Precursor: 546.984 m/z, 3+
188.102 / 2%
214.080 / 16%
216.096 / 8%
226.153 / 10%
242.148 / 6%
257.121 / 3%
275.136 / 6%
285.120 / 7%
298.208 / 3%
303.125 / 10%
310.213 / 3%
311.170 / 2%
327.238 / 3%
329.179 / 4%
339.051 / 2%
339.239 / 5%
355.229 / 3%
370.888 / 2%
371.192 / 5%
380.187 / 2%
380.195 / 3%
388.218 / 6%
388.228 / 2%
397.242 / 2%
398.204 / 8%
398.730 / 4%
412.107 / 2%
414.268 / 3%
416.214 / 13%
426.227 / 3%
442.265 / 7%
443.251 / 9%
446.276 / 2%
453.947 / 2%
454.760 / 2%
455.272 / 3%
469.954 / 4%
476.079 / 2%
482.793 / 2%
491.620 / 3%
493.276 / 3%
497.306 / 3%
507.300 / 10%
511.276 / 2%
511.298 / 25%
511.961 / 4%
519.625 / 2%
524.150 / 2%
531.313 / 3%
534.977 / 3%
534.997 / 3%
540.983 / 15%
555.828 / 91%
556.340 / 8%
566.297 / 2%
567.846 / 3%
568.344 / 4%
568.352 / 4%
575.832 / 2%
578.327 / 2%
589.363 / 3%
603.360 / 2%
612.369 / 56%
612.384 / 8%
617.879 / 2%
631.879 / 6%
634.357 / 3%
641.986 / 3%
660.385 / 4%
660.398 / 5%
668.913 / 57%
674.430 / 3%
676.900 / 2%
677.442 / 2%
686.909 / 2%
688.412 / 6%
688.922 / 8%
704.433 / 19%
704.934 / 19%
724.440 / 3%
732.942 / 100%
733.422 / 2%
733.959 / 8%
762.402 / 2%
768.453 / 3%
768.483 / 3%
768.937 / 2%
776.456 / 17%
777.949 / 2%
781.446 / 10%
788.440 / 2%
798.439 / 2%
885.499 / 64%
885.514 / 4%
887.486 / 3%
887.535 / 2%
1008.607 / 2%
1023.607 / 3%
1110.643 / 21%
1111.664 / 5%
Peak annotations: 660.385 -> y6; 788.440 -> y7 +Q; 885.499 -> y8 +P; 443.251 -> y8++; 507.300 -> y9++ +K; 1110.643 -> y10 +P; 555.828 -> y10++; 612.369 -> y11++ +L; 668.913 -> y12++ +L; 704.433 -> y13++ +A; 469.954 -> y13+++; 732.942 -> y14++ +G; 776.456 -> y15++ +S; 303.125 -> b4; 416.214 -> b5 +L; 660.398 -> y12-NH3++; 214.080 -> b3-H2O; 285.120 -> b4-H2O; 398.204 -> b5-H2O; 275.136 -> a4; 388.218 -> a5; 540.983 -> parent-H2O+++; 216.096 -> SGA internal; 226.153 -> PK internal; 242.148 -> GAL internal; 329.179 -> SGAL internal; 339.239 -> LPK internal; 704.934 -> y13++ 13C
Leading candidate: SSGALLPKPQMRGLLA
Confidence in the match: very strong, 99%
Could also be: none
Modifications: none | Intensity explained: 70% | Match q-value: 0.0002 | Source protein: Cytochrome c oxidase subunit 6C (Cox6c, Q9CPQ1) | Residues: 2-17 | Species: Mus musculus | Stretches of unproven order: M11-A16

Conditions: The sample comes from Mus musculus. The sample: material: pancreas; extract: endogenous peptide extract. Peptides analyzed as is, no protease digest. What were the spectra measured on? timsTOF HT.